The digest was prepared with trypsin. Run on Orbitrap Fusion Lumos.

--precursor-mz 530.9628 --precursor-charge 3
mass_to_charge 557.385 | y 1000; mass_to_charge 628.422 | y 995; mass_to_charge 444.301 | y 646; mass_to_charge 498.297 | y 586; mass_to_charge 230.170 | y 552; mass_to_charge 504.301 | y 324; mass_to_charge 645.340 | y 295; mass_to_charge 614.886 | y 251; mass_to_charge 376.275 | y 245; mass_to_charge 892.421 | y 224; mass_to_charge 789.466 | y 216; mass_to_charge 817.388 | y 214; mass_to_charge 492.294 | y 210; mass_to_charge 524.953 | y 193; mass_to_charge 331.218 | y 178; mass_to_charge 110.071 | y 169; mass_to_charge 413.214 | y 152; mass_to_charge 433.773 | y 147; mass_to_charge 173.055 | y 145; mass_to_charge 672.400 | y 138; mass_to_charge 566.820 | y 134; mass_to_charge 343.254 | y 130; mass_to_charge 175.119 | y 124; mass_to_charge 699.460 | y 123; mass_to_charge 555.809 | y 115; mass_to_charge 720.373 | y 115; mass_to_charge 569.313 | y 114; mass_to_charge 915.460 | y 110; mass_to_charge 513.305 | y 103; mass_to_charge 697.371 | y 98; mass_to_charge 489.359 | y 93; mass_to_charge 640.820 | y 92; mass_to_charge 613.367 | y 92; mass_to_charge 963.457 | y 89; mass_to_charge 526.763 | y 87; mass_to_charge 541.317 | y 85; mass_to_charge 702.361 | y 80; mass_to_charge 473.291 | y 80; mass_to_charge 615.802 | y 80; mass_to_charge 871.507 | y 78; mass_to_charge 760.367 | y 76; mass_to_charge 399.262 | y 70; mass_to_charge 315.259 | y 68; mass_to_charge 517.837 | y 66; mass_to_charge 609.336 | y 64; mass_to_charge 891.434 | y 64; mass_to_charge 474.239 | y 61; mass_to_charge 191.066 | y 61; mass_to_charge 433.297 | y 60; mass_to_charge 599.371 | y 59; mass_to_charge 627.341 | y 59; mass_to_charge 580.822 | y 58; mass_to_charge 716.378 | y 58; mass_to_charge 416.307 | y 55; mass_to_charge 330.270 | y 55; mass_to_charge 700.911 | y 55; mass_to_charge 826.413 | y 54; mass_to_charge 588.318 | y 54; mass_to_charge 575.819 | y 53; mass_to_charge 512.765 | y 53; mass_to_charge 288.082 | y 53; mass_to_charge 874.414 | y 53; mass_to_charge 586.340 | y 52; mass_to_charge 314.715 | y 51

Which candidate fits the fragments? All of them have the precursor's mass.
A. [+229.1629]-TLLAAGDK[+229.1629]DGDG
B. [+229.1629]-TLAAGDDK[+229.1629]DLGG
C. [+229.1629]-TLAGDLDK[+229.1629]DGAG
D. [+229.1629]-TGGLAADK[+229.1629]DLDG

Which one? A, [+229.1629]-TLLAAGDK[+229.1629]DGDG.

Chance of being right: 99%
Annotated peaks:
m/z 557.385: b3
m/z 628.422: b4
m/z 444.301: b2
m/z 230.170: tag ion
m/z 645.340: GDK[+229.1629]D internal
m/z 614.886: b8^2+
m/z 892.421: y7
m/z 817.388: y6-H2O
m/z 331.218: b1
m/z 173.055: y2-H2O
m/z 672.400: b9^2+
m/z 699.460: b5
m/z 720.373: y5
m/z 963.457: y8
m/z 702.361: y5-H2O
m/z 473.291: DK[+229.1629] internal
m/z 871.507: b7
m/z 191.066: y2
m/z 416.307: a2
m/z 700.911: b10^2+
m/z 588.318: DK[+229.1629]D internal
m/z 288.082: DGD internal
m/z 874.414: y7-H2O